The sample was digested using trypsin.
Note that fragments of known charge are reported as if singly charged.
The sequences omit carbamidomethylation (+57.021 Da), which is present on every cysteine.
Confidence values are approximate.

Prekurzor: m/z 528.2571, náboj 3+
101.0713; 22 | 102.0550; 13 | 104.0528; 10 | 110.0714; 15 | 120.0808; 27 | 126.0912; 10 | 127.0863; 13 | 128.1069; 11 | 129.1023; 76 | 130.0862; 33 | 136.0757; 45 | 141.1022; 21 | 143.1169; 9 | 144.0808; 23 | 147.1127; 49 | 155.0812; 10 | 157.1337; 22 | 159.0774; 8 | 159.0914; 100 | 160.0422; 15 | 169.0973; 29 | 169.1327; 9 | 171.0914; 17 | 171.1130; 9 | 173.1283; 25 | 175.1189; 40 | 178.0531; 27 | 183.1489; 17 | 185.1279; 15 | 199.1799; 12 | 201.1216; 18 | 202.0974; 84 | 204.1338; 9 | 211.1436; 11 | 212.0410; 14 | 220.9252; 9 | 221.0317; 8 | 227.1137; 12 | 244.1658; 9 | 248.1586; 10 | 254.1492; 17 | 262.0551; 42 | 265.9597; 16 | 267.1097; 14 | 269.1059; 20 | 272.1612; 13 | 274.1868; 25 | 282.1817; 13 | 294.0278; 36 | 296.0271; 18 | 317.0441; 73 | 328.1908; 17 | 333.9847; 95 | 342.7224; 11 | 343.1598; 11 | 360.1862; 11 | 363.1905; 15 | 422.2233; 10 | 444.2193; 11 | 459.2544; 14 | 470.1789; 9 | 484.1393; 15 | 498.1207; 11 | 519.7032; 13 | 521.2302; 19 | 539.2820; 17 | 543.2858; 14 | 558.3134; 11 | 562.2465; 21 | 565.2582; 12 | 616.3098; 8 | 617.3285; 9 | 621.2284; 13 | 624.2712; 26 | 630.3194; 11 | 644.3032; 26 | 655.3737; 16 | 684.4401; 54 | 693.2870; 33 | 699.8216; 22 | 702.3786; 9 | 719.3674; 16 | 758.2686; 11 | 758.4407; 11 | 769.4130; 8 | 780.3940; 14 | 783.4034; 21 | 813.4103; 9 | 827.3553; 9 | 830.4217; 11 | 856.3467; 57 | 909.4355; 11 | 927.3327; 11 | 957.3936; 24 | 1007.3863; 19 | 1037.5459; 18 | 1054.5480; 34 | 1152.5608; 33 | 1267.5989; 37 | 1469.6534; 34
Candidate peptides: {"IAMN[Deamidated]DKEYDQAKR": 0.85}
Mass error: +2.4 ppm | Intensity explained: 16% | Cleavages seen: 9 of 12 | Measured neutral mass: 1581.749 Da
Peak identities: Q immonium = 101.0713; E immonium = 102.0550; M immonium = 104.0528; Y immonium = 136.0757; a2 = 157.1337; y1 = 175.1189; b2 = 185.1279; y5 = 617.3285; y11^2+ = 699.8216; y6 = 780.3940; y7 = 909.4355; y8 = 1037.5459; y9 = 1152.5608; y10 = 1267.5989; y12 = 1469.6534